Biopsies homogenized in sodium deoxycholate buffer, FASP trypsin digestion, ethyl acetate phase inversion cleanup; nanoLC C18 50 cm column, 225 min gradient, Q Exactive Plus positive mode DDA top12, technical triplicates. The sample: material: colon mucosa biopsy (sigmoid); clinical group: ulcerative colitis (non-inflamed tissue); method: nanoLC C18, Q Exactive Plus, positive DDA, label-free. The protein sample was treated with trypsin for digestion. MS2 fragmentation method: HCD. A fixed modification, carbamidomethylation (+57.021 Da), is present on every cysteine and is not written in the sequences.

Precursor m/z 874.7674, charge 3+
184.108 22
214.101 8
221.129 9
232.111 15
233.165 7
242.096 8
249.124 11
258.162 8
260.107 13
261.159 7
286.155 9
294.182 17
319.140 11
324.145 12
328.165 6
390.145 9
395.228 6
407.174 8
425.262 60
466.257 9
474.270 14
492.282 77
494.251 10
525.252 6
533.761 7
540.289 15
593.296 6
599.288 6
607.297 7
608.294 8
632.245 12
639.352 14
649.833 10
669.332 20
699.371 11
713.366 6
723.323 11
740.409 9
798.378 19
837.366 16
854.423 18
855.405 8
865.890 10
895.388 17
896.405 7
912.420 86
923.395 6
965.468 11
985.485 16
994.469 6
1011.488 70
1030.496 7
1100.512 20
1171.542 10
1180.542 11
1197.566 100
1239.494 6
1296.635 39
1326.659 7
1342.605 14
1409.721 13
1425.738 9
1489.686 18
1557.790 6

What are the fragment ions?
internal TF-28 at 221.129; internal FL-28 at 233.165; internal TF at 249.124; internal VW-28 at 258.162; internal FL at 261.159; internal VW at 286.155; internal WH at 324.145; y3 at 425.262; a4 at 466.257; b4 at 494.251; b9-17(2+) at 525.252; b9(2+) at 533.761; y4 at 540.289; y9(2+) at 599.288; b10(2+) at 607.297; b5 at 608.294; y5 at 669.332; b12(2+) at 713.366; b6 at 723.323; y6 at 798.378; b7 at 837.366; y7-17 at 895.388; y7 at 912.420; b8 at 965.468; y8-17 at 994.469; y8 at 1011.488; y9-17 at 1180.542; y9 at 1197.566; y10 at 1296.635; b11 at 1326.659; y11 at 1409.721; b12 at 1425.738

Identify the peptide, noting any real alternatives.
GIWHNDNKTFLVWVNEEDHLR, probability 0.99

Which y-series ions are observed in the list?
y3, y4, y5, y6, y7, y8, y9, y10 and y11.

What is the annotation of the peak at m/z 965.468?
At m/z 965.468 the ion is b8, which denotes the first 8 residues (GIWHNDNK), charge 1+.

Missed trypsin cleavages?
Yes: after K8 (1 in all).